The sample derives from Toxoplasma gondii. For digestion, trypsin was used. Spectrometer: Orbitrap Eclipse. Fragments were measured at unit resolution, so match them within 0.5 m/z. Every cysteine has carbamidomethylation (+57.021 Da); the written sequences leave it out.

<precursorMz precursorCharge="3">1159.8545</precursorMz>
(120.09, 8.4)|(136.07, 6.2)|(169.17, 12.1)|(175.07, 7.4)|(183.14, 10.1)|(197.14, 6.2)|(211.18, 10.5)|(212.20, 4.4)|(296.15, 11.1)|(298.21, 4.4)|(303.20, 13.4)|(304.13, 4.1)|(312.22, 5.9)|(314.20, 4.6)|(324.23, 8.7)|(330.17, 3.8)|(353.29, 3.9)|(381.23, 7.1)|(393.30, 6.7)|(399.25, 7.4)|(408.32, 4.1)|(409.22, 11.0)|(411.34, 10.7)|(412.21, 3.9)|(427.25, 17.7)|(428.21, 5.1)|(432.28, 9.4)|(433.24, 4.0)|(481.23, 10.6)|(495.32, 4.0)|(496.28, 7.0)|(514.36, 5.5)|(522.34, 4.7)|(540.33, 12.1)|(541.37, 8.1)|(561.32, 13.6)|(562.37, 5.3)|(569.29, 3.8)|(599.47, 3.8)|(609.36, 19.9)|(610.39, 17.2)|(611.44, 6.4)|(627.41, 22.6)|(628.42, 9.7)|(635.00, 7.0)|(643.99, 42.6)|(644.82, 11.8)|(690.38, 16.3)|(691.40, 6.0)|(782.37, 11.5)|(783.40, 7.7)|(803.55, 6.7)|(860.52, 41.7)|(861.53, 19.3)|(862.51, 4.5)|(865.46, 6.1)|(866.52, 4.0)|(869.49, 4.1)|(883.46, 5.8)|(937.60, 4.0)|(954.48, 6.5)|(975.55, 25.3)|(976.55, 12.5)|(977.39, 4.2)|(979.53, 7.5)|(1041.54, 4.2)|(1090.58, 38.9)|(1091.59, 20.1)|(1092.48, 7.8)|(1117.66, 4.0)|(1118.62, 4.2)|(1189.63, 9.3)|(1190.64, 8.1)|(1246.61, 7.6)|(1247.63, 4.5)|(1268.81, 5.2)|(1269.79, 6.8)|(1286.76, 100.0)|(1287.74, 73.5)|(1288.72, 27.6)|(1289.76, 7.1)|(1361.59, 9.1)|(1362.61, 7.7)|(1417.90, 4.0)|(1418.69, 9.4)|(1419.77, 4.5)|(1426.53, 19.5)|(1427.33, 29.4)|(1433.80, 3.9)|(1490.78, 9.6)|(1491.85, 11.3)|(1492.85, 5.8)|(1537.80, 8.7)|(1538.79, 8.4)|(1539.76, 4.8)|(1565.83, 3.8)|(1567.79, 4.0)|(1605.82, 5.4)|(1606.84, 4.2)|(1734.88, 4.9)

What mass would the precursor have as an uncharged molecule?
The expression (m/z − 1.00728) × 3 evaluates to 3476.542 Da.

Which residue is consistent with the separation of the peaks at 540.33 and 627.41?
Gap 87.08: serine (S), residue mass 87.03.

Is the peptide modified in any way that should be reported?
None.

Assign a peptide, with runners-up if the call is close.
ESPLLSPPSAQEGDTAYEDGFPVDDGLEEEQR
How sure: 99%
Next best: nothing close

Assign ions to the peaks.
175.07: y_1, 303.20: y_2, 432.28: y_3, 561.32: y_4, 690.38: y_5, 860.52: y_7, 975.55: y_8, 1090.58: y_9, 1189.63: y_10, 1286.76: y_11, 643.99: y_11 2+, 1433.80: y_12, 1490.78: y_13, 1605.82: y_14, 1734.88: y_15, 1426.53: y_26 2+, 314.20: b_3, 427.25: b_4, 540.33: b_5, 627.41: b_6, 411.34: b_8 2+, 979.53: b_10, 296.15: b_3-H2O, 409.22: b_4-H2O, 522.34: b_5-H2O, 609.36: b_6-H2O, 1491.85: b_15-H2O, 399.25: a_4, 120.09: imm. F, 136.07: imm. Y, 428.21: b_4 13C, 562.37: y_4 13C, 628.42: b_6 13C, 691.40: y_5 13C, 861.53: y_7 13C, 976.55: y_8 13C, 1091.59: y_9 13C, 1190.64: y_10 13C, 1287.74: y_11 13C, 1492.85: b_15-H2O 13C, 1606.84: y_14 13C

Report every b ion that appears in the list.
b3, b4, b5, b6, b8 and b10.

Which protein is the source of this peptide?
Uncharacterized protein (TGME49_225690, S8G5U5), residues 1602 to 1633.